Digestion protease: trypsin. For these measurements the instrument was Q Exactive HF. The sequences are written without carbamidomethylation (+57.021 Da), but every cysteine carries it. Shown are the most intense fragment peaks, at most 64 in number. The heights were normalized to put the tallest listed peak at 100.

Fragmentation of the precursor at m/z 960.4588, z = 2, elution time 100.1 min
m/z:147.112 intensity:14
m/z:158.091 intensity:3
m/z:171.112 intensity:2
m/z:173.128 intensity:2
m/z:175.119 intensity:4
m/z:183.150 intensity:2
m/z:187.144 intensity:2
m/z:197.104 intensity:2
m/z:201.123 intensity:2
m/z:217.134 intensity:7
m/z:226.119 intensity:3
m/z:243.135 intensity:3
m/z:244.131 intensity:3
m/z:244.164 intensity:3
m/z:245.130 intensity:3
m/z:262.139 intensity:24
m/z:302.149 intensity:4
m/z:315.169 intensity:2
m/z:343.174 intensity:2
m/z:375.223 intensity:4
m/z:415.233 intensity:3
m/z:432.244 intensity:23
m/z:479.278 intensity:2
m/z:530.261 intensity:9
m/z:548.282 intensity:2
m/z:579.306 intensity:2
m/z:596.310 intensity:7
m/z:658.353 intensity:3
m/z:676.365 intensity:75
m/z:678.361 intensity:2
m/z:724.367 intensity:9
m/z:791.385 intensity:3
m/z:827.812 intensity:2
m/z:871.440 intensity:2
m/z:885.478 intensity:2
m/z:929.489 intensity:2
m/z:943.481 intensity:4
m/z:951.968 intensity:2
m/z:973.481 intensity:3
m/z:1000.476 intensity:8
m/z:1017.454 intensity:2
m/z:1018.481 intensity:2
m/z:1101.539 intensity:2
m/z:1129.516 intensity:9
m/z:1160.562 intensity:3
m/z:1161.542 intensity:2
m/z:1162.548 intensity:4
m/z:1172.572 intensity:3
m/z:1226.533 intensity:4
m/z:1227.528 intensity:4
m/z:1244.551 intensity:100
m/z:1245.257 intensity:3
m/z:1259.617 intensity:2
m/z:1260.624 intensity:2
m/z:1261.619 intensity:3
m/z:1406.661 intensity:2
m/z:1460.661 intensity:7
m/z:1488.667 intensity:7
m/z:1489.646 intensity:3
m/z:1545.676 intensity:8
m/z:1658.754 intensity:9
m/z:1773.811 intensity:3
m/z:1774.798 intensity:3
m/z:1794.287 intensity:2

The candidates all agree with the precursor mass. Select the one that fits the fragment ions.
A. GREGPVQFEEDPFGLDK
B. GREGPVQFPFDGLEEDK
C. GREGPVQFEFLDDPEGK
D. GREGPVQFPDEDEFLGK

The answer is A, GREGPVQFEEDPFGLDK. Matched b and y ion counts: 18 for A, 8 for B, 8 for C and 6 for D.

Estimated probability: 99%
Ions assigned:
147.11  y1
171.11  GL internal
197.10  b2-NH3
217.13  PF-CO internal
244.13  y2-H2O
245.13  PF internal
262.14  y2
302.15  PFG internal
343.17  b3
375.22  y3
415.23  PFGL internal
432.24  y4
530.26  PFGLD internal
579.31  y5
596.31  b6
658.35  y6-H2O
676.37  y6
724.37  b7
791.39  y7
871.44  b8
1000.48  b9
1129.52  b10
1226.53  b11-H2O
1227.53  b11-NH3
1244.55  b11
1406.66  y12-NH3
1488.67  b13
1545.68  b14
1658.75  b15
1773.81  b16